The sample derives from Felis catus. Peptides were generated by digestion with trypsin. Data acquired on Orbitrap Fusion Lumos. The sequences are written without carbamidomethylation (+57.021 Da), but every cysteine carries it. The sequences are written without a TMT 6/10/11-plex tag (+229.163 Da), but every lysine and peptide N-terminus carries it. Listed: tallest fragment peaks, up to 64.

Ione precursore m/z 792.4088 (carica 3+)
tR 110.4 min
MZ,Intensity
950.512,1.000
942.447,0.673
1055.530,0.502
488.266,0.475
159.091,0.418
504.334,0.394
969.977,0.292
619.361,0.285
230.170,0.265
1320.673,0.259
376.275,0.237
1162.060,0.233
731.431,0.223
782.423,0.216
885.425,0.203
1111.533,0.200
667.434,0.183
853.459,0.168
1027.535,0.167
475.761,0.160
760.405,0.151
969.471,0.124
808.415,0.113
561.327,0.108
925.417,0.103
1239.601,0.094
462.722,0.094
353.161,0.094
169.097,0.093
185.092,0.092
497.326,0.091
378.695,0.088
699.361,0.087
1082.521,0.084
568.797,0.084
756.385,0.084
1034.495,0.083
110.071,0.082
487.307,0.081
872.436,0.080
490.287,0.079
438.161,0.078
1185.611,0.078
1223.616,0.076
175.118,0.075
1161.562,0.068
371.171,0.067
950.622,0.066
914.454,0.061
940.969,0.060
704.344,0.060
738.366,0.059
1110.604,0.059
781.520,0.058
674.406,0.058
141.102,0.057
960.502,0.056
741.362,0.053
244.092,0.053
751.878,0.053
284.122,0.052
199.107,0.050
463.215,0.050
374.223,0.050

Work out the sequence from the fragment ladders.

The precursor m/z of 792.4088 at charge 3+ translates to a neutral mass of 2374.205 Da.

y-ion ladder, read starting at the C-terminus, from H2O plus a proton (19.018):
y1 376.275: +357.257 = K(+229.16)
y2 504.334: +128.059 = Q
y3 619.361: +115.027 = D
y4 782.423: +163.062 = Y
y5 853.459: +71.036 = A
y6 950.512: +97.053 = P
y8 1223.616: +273.104 = a gap (could be C(+57.02) + L/I, or S + W, in either order)
y9 1320.673: +97.057 = P
MH+ exceeds the last y ion by 1054.54, corresponding to a gap that this step does not resolve

b series from the N-terminal end, starting value H+ (1.007):
b2 374.223: +373.216 = a gap (could be G + S, after taking off the terminal +229.16, in either order)
b3 488.266: +114.043 = N
b5 699.361: +211.095 = a gap (could be N + P, in either order)
b6 756.385: +57.024 = G
b7 885.425: +129.040 = E
b8 942.447: +57.022 = G
b9 1055.530: +113.083 = L/I

Sequence with mass gaps: [gap 373.216]N[gap 211.095]GEGLP[gap 273.104]PAYDQK. I and L are not distinguished.

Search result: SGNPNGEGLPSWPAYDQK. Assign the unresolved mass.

373.216 Da is (tmt)-SG, whose residues add up to 373.216.
211.095 Da is PN, whose residues add up to 211.096.
273.104 Da is SW, whose residues add up to 273.111.
Peptide mass: 2374.196 Da (calculated).

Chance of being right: 99%
Assigned peaks: y1 376.275; y2 504.334; y3 619.361; y4 782.423; y5 853.459; y6 950.512; y6^2+ 475.761; y7^2+ 568.797; y8 1223.616; y9 1320.673; b2 374.223; b3 488.266; b5 699.361; b6 756.385; b7 885.425; b8 942.447; b9 1055.530; y2-NH3 487.307; b6-H2O 738.366; b8-NH3 925.417; a8 914.454; a9 1027.535; internal PA-CO 141.102; internal PA 169.097; internal PS 185.092; internal DQ 244.092; internal PSW-H2O 353.161; internal PSW 371.171; immonium W 159.091; cleaved tag 230.170